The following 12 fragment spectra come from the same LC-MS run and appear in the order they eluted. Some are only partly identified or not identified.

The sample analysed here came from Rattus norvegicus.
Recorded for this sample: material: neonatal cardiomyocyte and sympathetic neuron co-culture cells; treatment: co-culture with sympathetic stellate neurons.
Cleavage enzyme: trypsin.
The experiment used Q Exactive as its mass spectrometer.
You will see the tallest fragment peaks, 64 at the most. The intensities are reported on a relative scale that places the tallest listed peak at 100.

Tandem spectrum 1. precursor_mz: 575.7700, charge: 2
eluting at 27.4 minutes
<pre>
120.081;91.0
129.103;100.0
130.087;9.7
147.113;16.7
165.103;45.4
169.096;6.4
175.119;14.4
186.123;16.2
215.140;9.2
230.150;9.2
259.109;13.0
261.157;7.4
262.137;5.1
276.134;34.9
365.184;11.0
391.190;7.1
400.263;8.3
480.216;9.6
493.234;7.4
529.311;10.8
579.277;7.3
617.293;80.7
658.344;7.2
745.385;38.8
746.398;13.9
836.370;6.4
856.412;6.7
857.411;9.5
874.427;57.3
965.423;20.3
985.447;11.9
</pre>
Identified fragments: 147.113 y1 | 365.184 y3 | 480.216 y4 | 579.277 y5 | 836.370 y7 | 965.423 y8 | 186.123 b2 | 129.103 y1-H2O | 130.087 y1-NH3 | 169.096 b2-NH3
Proposed peptides:
#1 GKEEQVDSMK - 90%
Intensity explained: 29%
Bonds covered: 6 of 9
Taxon: Rattus norvegicus

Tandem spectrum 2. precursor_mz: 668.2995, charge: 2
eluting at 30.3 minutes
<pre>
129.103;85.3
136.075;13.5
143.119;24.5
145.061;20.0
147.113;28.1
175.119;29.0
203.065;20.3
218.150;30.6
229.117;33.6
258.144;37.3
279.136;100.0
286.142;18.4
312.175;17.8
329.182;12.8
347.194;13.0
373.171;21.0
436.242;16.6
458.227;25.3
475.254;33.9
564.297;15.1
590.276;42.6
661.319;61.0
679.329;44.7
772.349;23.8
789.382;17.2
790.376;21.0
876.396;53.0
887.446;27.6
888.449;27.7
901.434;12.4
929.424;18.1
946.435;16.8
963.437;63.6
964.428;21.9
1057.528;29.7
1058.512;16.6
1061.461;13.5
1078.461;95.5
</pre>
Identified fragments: 147.113 y1 | 218.150 y2 | 347.194 y3 | 475.254 y4 | 590.276 y5 | 661.319 y6 | 789.382 y7 | 876.396 y8 | 963.437 y9 | 1078.461 y10 | 145.061 b2 | 258.144 b3 | 373.171 b4 | 129.103 y1-H2O | 329.182 y3-H2O | 458.227 y4-NH3 | 772.349 y7-NH3 | 203.065 DS internal | 229.117 ID internal | 286.142 GID internal
Proposed peptides:
#1 SGIDSSQADQEAK - 90%
Intensity explained: 61%
Bonds covered: 11 of 12
Taxon: Rattus norvegicus

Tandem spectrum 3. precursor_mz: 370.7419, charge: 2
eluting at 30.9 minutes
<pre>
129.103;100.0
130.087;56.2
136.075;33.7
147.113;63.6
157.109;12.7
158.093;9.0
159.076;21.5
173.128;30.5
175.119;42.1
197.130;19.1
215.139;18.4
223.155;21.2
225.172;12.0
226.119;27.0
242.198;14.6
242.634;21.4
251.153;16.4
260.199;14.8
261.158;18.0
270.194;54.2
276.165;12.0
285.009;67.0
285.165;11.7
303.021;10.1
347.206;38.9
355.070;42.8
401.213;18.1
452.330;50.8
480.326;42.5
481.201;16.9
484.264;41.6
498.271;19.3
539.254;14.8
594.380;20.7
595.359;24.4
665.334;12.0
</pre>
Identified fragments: 147.113 y1 | 261.158 y3 | 270.194 b2 | 480.326 b4 | 594.380 b6 | 129.103 y1-H2O | 130.087 y1-NH3 | 242.198 a2
Proposed peptides:
#1 RLLPGGK - 35%
#2 PRIIGGK - 20%
#3 something else - 45%

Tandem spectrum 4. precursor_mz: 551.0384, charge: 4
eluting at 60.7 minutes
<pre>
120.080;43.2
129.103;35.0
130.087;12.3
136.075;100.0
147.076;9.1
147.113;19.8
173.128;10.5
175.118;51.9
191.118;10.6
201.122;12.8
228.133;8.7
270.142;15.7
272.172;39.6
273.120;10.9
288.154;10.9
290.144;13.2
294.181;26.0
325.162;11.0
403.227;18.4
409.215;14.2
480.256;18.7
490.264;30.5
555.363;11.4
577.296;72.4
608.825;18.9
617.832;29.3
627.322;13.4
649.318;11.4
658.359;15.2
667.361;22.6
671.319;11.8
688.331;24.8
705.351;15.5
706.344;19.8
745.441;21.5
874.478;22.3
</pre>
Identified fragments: 175.118 y1 | 290.144 y2 | 403.227 y3 | 490.264 y4 | 577.296 y5 | 705.351 y6 | 288.154 b3 | 617.832 b11 2+ | 667.361 b12 2+ | 273.120 y2-NH3 | 688.331 y6-NH3 | 270.142 b3-H2O | 649.318 b6-NH3 | 325.162 b6-NH3 2+ | 608.825 b11-H2O 2+ | 658.359 b12-H2O 2+ | 147.076 a2 | 173.128 SI-CO internal | 201.122 SI internal | 136.075 imm(Y)
Proposed peptides:
#1 SSILQHERPVSVYQSSIDR - 99%
Intensity explained: 61%
Bonds covered: 9 of 18
Taxon: Rattus norvegicus

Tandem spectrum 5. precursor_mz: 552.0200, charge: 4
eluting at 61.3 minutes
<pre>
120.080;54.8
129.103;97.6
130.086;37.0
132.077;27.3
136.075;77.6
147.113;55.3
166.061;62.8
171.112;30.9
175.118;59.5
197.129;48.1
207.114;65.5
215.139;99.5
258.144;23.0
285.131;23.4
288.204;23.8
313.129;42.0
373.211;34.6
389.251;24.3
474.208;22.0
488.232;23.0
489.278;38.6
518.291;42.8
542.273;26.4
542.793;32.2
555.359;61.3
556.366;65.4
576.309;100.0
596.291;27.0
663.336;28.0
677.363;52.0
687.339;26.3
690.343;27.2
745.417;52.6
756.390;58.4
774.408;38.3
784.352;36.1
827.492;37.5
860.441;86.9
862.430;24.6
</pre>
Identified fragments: 175.118 y1 | 288.204 y2 | 489.278 y4 | 576.309 y5 | 677.363 y6 | 774.408 y7 | 784.352 b6 | 474.208 b7 2+ | 756.390 y7-H2O | 207.114 a2 | 542.273 QHYL internal | 120.080 imm(F) | 136.075 imm(Y)
Proposed peptides:
#1 SFFHQHYLGGQEPTSSNIR - 90%
Intensity explained: 36%
Bonds covered: 8 of 18

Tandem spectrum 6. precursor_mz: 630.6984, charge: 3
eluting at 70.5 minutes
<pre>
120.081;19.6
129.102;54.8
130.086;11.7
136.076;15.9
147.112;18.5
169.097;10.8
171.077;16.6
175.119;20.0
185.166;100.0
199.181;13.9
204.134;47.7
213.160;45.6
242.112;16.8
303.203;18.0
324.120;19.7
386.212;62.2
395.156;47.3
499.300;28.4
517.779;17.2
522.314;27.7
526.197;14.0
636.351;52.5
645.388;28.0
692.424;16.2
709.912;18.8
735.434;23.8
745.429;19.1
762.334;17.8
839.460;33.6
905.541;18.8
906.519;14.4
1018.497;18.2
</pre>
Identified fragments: 147.112 y1 | 204.134 y2 | 303.203 y3 | 645.388 y13 2+ | 709.912 y14 2+ | 745.429 y15 2+ | 839.460 y17 2+ | 213.160 b2 | 129.102 y1-H2O | 130.086 y1-NH3 | 185.166 a2
Proposed peptides:
#1 VLSTAEGPQLRPLGPAVGK - 90%
Intensity explained: 45%
Bonds covered: 7 of 18

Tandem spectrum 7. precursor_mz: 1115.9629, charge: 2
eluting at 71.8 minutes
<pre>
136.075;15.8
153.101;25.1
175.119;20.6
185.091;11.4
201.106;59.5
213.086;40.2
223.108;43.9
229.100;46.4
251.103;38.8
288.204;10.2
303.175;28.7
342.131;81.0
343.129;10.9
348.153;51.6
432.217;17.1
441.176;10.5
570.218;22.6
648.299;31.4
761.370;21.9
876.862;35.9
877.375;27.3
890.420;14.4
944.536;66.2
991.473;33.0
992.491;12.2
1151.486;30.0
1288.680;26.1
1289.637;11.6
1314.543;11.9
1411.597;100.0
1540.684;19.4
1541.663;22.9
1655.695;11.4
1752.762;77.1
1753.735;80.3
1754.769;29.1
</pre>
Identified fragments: 175.119 y1 | 303.175 y2 | 432.217 y3 | 648.299 y5 | 761.370 y6 | 890.420 y7 | 991.473 y8 | 1151.486 y9 | 1314.543 y10 | 1411.597 y11 | 1540.684 y12 | 1655.695 y13 | 1752.762 y14 | 876.862 y14 2+ | 251.103 b2 | 348.153 b3 | 223.108 a2 | 185.091 PD-CO internal | 201.106 PM-CO internal | 213.086 PD internal | 229.100 PM internal | 342.131 PDE internal | 441.176 PMPD internal | 570.218 PMPDE internal | 136.075 imm(Y)
Proposed peptides:
#1 SYPMPDEPYC[Carbamidomethyl]TELSEEQR - 99%
Intensity explained: 73%
Bonds covered: 15 of 17
Taxon: Rattus norvegicus

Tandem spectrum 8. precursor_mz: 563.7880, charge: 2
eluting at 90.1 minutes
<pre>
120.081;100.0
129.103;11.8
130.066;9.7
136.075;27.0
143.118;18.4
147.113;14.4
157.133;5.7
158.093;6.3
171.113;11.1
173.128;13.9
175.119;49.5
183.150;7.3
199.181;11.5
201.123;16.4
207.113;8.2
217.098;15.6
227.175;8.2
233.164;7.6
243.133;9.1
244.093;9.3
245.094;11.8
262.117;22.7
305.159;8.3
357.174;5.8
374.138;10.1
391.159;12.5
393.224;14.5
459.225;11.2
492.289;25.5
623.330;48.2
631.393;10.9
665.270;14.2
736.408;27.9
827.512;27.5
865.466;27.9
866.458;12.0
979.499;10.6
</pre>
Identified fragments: 175.119 y1 | 393.224 y3 | 492.289 y4 | 623.330 y5 | 736.408 y6 | 865.466 y7 | 979.499 y8 | 262.117 b2 | 391.159 b3 | 158.093 y1-NH3 | 305.159 y2-NH3 | 245.094 b2-NH3 | 374.138 b3-NH3 | 143.118 VA-CO internal | 171.113 VA internal | 243.133 EL internal | 244.093 NE internal | 357.174 NEL internal | 120.081 imm(F)
Proposed peptides:
#1 FNELMVAFR - 99%
Intensity explained: 65%
Bonds covered: 7 of 8
Taxon: Rattus norvegicus

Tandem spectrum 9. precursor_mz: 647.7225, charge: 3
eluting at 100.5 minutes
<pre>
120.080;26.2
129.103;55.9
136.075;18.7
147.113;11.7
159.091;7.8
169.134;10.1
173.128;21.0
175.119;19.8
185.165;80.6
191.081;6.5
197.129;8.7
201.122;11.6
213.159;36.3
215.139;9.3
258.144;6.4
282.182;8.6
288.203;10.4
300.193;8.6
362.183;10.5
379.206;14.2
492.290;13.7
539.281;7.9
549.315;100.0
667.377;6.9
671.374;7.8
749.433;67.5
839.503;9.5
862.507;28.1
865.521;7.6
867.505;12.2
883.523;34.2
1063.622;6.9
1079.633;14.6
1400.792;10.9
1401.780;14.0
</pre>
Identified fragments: 175.119 y1 | 379.206 y3 | 492.290 y4 | 549.315 y5 | 749.433 y7 | 862.507 y8 | 1400.792 y14 | 213.159 b2 | 300.193 b3 | 883.523 b9 | 1079.633 b11 | 362.183 y3-NH3 | 282.182 b3-H2O | 865.521 b9-H2O | 185.165 a2 | 169.134 PV-CO internal | 173.128 SL-CO internal | 197.129 PV internal | 201.122 SL internal | 215.139 LT internal | 258.144 TVG internal | 539.281 PTSGPV internal | 120.080 imm(F)
Proposed peptides:
#1 LVSLKPTSGPVLTVGLFGR - 99%
Intensity explained: 77%
Bonds covered: 10 of 18
Taxon: Rattus norvegicus

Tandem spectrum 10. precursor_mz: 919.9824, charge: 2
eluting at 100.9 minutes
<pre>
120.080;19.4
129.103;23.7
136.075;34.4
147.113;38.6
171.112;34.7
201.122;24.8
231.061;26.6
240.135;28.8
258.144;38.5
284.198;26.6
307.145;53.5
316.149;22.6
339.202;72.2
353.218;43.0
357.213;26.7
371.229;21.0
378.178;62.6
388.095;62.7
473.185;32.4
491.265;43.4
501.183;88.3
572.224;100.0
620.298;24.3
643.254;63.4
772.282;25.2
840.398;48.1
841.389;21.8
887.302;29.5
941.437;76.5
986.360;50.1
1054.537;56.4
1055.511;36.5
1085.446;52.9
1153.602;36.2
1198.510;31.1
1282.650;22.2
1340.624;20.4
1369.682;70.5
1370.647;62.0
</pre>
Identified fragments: 147.113 y1 | 307.145 y2 | 378.178 y3 | 491.265 y4 | 620.298 y5 | 840.398 y7 | 941.437 y8 | 1054.537 y9 | 1153.602 y10 | 1282.650 y11 | 1369.682 y12 | 171.112 b2 | 284.198 b3 | 371.229 b4 | 129.103 y1-H2O | 353.218 b4-H2O | 201.122 LS internal | 240.135 GLS-H2O internal | 258.144 GLS internal | 316.149 VSE internal | 357.213 GLSV internal | 136.075 imm(Y)
Proposed peptides:
#1 IGLSVSEVITGYEIAC[Carbamidomethyl]K - 99%
Intensity explained: 52%
Bonds covered: 14 of 16
Taxon: Rattus norvegicus

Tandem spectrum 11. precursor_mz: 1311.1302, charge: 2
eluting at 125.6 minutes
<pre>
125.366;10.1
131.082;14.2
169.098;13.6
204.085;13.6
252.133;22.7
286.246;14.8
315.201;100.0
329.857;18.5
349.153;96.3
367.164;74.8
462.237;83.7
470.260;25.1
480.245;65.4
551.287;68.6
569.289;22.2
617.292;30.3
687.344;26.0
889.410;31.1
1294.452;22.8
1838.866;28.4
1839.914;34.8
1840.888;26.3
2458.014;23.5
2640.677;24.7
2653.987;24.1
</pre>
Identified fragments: 315.201 y3 | 687.344 y6 | 889.410 y8 | 1838.866 y16 | 569.289 b6 | 367.164 b4-H2O | 480.245 b5-H2O | 169.098 PA internal
Proposed peptides:
#1 EPASIAVDPLSGFVYWSDWGEPAK - 60%
#2 something else - 40%

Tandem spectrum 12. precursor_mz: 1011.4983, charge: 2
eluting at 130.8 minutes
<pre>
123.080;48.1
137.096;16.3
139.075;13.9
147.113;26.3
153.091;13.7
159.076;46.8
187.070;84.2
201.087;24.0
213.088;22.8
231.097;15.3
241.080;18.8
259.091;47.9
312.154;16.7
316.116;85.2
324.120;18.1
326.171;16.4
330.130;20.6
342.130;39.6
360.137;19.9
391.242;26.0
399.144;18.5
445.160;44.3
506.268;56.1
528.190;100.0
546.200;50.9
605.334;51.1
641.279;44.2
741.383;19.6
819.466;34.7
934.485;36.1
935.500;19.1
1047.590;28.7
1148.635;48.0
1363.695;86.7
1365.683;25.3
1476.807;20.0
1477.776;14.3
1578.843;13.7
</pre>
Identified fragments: 147.113 y1 | 391.242 y3 | 506.268 y4 | 605.334 y5 | 819.466 y7 | 934.485 y8 | 1047.590 y9 | 1148.635 y10 | 1363.695 y12 | 1476.807 y13 | 187.070 b2 | 316.116 b3 | 445.160 b4 | 546.200 b5 | 528.190 b5-H2O | 641.279 b6-H2O | 159.076 a2 | 201.087 AE internal | 213.088 ET-H2O internal | 231.097 ET internal | 241.080 EE-H2O internal | 259.091 EE internal | 330.130 AEE internal
Proposed peptides:
#1 DAEETISQTIDTIVDMIK - 99%
Intensity explained: 76%
Bonds covered: 13 of 17
Taxon: Rattus norvegicus